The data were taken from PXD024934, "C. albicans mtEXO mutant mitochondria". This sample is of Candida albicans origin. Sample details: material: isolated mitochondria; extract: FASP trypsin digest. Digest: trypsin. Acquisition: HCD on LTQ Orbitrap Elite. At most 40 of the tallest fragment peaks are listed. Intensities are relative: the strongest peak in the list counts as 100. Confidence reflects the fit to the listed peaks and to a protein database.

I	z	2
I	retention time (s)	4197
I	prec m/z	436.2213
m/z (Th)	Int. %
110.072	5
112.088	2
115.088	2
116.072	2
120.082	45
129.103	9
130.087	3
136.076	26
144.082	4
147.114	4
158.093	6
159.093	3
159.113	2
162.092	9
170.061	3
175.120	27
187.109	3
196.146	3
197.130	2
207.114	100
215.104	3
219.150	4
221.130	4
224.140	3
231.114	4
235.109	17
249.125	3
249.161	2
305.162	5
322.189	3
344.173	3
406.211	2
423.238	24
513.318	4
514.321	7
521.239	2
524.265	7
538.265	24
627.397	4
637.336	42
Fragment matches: a2 at 207.114, immonium F at 120.082, y5 at 637.336, y1 at 175.120, y3 at 423.238, y4 at 538.265, b2 at 235.109, y1-17 at 158.093, y2-17 at 305.162, internal TF-18 at 231.114, internal TF-28 at 221.130, internal VD at 215.104, y2 at 322.189, internal TF at 249.125, internal VD-28 at 187.109, immonium R-17 at 112.088, y4-17 at 521.239, y3-17 at 406.211
Peptide call: SFVDTFR
How sure: 99%
Mods: none; Molecular formula: C40H58N10O12; Matched intensity: 74%; Bonds covered: 5 of 6